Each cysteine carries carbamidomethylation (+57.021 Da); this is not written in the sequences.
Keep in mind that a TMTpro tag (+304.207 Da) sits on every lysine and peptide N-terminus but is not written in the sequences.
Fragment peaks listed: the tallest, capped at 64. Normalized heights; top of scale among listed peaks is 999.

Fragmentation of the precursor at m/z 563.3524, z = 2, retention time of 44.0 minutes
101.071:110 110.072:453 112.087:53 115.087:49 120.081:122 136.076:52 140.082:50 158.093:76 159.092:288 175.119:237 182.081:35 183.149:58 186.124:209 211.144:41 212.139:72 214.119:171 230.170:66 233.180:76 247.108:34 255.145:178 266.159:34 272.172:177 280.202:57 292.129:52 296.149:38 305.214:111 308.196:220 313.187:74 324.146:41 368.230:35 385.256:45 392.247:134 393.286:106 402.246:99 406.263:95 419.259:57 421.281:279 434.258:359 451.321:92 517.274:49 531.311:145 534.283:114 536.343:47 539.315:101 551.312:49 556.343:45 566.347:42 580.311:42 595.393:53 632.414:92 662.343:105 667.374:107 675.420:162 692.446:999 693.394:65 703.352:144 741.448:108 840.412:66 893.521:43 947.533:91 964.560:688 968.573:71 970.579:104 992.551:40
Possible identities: {"EPPILPR": 0.98}
Molecular formula: C46[13C]7H89N11[15N]2O13
Theoretical neutral mass: 1124.6878 Da
Mass error: +2.1 ppm
Intensity explained: 41%
Bond coverage: 5 of 6
Species: Homo sapiens
Precursor neutral mass: 1124.690 Da
Stretches of unproven order: P3-I4
Peaks accounted for:
| m/z | ion |
|---|---|
| 112.087 | Imm-R-NH3 |
| 158.093 | y1-NH3 |
| 175.119 | y1 |
| 255.145 | y2-NH3 |
| 272.172 | y2 |
| 305.214 | intact tag |
| 308.196 | internal-PPI |
| 368.230 | y3-NH3 |
| 385.256 | y3 |
| 406.263 | a1 |
| 421.281 | internal-PPIL |
| 434.258 | b1 |
| 531.311 | b2 |
| 595.393 | y5 |
| 675.420 | y6-NH3 |
| 692.446 | y6 |
| 741.448 | b4 |

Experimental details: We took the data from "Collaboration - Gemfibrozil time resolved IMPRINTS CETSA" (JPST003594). The analysed material came from Homo sapiens. Experimental condition: strain: PC3; fraction: 7. The sample was digested using trypsin. MS instrument: Q Exactive | fragmentation: HCD.